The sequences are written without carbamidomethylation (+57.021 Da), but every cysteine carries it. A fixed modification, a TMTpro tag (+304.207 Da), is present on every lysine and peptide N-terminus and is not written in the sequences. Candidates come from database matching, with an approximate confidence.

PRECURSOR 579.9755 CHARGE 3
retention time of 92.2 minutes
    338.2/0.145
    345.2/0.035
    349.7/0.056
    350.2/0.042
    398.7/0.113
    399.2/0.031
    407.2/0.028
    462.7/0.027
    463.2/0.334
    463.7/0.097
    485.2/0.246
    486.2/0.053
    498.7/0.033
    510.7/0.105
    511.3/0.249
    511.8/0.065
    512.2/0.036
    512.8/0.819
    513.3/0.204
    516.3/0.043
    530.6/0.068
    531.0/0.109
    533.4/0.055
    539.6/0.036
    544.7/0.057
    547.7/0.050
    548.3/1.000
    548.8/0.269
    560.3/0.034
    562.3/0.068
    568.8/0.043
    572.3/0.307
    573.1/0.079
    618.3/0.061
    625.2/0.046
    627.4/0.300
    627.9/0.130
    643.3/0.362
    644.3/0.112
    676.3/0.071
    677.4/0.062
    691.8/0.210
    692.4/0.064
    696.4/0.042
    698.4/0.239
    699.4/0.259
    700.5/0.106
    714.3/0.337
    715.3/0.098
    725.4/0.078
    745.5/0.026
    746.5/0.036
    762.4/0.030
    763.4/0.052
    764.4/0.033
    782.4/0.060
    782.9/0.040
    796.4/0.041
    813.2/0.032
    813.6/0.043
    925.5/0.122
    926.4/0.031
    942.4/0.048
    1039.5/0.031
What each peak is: 338.2 y2; 407.2 y7++; 463.2 b6++; 485.2 y3; 486.2 y3 isotope; 512.8 b7++; 548.3 b8++; 560.3 b3-H2O; 572.3 y4; 573.1 y4 isotope; 627.4 b10++; 643.3 y5; 644.3 y5 isotope; 691.8 b11-H2O++; 696.4 y6-H2O; 714.3 y6; 715.3 y6 isotope; 725.4 b4; 782.4 b12++; 925.5 b6; 926.4 b6 isotope; 942.4 y8
Top candidate: TTAFAEVAASFYR
Posterior probability: 99%
Also possible: nothing close
Mods: only the fixed ones
Molecular formula: C74[13C]7H121N17[15N]2O23
Theoretical neutral mass: 1736.9058 Da
Precursor error: -0.7 ppm
Share of listed intensity explained: 60%
Protein: Alpha-N-acetylglucosaminidase (KY5_2214, A0A291Q6K1)
Protein positions: 293-305
Order not shown by the fragments: T1-F4

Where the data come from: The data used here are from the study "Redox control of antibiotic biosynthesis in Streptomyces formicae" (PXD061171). Sample origin: Streptomyces formicae. Sample details: material: whole-cell biomass; medium: SFM agar; time: 5 days growth. The digesting enzyme was trypsin. Run on Orbitrap Eclipse, fragmented with CID. Fragment m/z values are accurate only to about 0.5.